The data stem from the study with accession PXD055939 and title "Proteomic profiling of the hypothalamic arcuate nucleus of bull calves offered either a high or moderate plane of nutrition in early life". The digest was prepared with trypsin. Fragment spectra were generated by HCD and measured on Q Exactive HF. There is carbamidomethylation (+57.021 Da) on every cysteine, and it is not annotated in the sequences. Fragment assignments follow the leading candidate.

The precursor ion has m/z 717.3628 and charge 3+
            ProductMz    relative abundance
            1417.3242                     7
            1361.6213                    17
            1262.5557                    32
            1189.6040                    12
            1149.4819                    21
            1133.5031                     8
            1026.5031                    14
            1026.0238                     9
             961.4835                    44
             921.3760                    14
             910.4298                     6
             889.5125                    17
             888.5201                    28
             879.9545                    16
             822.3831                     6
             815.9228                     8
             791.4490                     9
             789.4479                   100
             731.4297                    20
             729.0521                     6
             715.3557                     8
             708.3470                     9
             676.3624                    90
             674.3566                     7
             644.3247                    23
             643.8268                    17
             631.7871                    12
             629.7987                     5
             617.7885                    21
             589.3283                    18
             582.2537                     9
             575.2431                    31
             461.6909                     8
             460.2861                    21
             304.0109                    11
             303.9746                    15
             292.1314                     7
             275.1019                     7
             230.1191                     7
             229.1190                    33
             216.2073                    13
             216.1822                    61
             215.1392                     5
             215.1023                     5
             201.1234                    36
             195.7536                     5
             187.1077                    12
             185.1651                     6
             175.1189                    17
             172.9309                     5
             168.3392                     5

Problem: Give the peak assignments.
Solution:
- y1, 175.1189
- y4, 460.2861
- y5, 589.3283
- y6, 676.3624
- y7, 789.4479
- y8, 888.5201
- y14^2, 815.9228
- y15^2, 879.9545
- y16^2, 961.4835
- b2, 229.1190
- b9, 1149.4819
- b9^2, 575.2431
- b10, 1262.5557
- b10^2, 631.7871
- b11, 1361.6213
- a2, 201.1234
- int(YQ), 292.1314

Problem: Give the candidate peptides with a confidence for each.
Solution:
#1 VEYQEDRNDLVISETALR, near certain, 99%

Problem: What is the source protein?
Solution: Adenylyl cyclase-associated protein (CAP2, A0A3Q1MG38), residues 341 to 358.

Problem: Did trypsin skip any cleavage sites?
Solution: 1 in total, after R7.

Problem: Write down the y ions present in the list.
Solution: y1, y4, y5, y6, y7, y8, y14, y15 and y16.

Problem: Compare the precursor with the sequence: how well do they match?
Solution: Using the theoretical m/z of 717.3623, one obtains an error of +0.7 ppm.